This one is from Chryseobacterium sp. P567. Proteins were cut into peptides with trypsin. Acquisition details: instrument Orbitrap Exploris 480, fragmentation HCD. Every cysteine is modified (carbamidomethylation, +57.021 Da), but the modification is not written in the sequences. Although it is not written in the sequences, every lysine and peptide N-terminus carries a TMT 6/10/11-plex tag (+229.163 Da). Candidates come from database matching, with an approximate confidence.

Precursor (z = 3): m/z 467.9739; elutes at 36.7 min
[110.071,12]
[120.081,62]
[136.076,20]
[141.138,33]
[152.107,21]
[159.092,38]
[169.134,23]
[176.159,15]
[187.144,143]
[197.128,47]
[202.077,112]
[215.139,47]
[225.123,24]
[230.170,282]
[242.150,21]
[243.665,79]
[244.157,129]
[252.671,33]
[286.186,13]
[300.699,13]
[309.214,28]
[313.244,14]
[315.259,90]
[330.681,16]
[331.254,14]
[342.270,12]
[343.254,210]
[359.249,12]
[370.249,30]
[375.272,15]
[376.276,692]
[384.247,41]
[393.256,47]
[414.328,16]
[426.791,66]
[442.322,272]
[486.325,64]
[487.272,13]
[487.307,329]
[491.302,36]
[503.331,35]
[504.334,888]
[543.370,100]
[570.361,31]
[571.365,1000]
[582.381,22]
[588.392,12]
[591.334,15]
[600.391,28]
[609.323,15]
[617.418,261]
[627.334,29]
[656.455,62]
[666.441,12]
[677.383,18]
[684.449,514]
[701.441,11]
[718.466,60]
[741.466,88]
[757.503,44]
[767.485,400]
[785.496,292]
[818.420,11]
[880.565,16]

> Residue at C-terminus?
The residue is lysine (K).

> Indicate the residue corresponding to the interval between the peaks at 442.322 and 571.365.
The residue mass of glutamate (E) is 129.043, which matches the gap of 129.043.

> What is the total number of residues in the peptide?
Residue count: 8.

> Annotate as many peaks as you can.
y1 +K: 376.276
y2 +Q: 504.334
y2(2+): 252.671
y3 +L: 617.418
y3(2+): 309.214
y4 +T: 718.466
b1 +I: 343.254
b2 +V: 442.322
b3 +E: 571.365
b4 +L: 684.449
b5 +T: 785.496
y1-NH3: 359.249
y2-H2O: 486.325
y2-NH3: 487.307
y2-NH3(2+): 244.157
y3-NH3: 600.391
y3-NH3(2+): 300.699
y4-NH3: 701.441
b4-H2O: 666.441
b5-H2O: 767.485
b6-H2O: 880.565
a1: 315.259
a2: 414.328
a3: 543.370
a4: 656.455
a5: 757.503
internal LT-CO: 187.144
internal LT-H2O: 197.128
internal LT: 215.139
internal LQ: 242.150
tag ion: 230.170

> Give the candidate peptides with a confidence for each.
IVELTLQK
Confidence: 0.99
Runners-up: none